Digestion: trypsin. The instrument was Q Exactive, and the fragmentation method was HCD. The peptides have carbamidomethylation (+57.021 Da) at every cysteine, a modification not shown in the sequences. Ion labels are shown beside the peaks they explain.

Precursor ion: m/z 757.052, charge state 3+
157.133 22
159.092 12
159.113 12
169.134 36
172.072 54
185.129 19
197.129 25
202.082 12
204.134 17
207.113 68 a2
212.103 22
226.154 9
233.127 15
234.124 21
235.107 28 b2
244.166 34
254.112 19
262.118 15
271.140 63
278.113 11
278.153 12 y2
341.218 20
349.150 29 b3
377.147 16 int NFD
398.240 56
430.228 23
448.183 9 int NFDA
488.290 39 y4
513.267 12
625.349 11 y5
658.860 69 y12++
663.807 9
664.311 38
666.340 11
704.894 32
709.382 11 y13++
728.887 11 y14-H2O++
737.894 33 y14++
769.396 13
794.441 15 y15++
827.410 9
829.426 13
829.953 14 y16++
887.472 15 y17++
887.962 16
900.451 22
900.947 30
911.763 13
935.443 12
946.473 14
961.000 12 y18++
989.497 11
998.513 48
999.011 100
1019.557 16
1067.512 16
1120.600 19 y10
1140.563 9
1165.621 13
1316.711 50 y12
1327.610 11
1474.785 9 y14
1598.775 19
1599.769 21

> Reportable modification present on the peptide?
No reportable modification.

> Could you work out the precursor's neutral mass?
First m/z − 1.00728, then × 3: 2268.134 Da.

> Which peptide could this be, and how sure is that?
#1 AYNFDALGTPVTSGHLHPLMK - 99%

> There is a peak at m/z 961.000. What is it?
The signal at m/z 961.000 is annotated y18++: the last 18 residues (FDALGTPVTSGHLHPLMK), charge 2+.

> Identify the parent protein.
phenylalanine--tRNA ligase (NEMVEDRAFT_v1g172762, A7SP79), residues 209 to 229.

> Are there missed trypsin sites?
There are none.

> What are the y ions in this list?
y2, y4, y5, y10, y12, y13, y14, y15, y16, y17 and y18.